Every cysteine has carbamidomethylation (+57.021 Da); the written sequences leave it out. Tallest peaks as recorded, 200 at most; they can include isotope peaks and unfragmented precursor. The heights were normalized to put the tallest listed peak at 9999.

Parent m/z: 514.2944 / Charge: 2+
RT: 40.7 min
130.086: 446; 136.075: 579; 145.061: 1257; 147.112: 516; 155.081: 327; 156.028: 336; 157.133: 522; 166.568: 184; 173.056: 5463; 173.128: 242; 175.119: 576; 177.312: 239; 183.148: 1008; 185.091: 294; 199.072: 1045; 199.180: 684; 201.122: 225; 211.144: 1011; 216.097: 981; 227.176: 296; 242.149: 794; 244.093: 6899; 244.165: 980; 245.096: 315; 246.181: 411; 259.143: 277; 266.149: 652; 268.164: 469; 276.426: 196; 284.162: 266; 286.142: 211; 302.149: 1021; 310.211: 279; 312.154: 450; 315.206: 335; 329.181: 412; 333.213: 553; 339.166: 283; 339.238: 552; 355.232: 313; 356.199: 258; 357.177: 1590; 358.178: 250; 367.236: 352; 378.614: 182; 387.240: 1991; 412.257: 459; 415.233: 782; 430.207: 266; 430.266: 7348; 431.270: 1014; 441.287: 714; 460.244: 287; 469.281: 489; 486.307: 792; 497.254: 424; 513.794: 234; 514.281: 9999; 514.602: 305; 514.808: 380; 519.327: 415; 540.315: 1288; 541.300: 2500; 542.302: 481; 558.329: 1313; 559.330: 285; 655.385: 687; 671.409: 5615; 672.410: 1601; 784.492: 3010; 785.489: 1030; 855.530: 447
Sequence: DGALLQPSVK [almost certain, 99%]
Calculated monoisotopic mass: 1026.5710 Da; Precursor mass error: +3.2 ppm; Intensity explained: 63%; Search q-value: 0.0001; From protein: ADAMTS-like 3 (Adamtsl3, G3UXC7); Precursor neutral mass: 1026.574 Da
Peak identities: y1-17 130.086, a2 145.061, y1 147.112, b2 173.056, internal-PS 185.091, internal-LL-28 199.180, a3 216.097, internal-LL 227.176, internal-LQ 242.149, b3 244.093, b3 13C 245.096, y2 246.181, internal-PSV-18 266.149, internal-PSV 284.162, y3-18 315.206, a4 329.181, y3 333.213, b4-18 339.166, internal-LLQ 355.232, b4 357.177, b4 13C 358.178, y4-18 412.257, y4 430.266, y4 13C 431.270, y5-18 540.315, y5-17 541.300, y5-17 13C 542.302, y5 558.329, y5 13C 559.330, y6 671.409, y6 13C 672.410, y7 784.492, y7 13C 785.489, y8 855.530

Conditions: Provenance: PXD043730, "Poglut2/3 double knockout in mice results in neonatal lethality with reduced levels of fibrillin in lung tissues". Species of origin: Mus musculus. Conditioned serum-free medium (acetone precipitated) or decellularized ECM (urea scraped); reduced with TCEP, alkylated with iodoacetamide, trypsin digested, C18 ZipTip desalted; nanoLC C18 90 min gradient, Q Exactive Plus, positive mode, top-10 HCD DDA. Digestion protease: trypsin. Peptides were fragmented with HCD.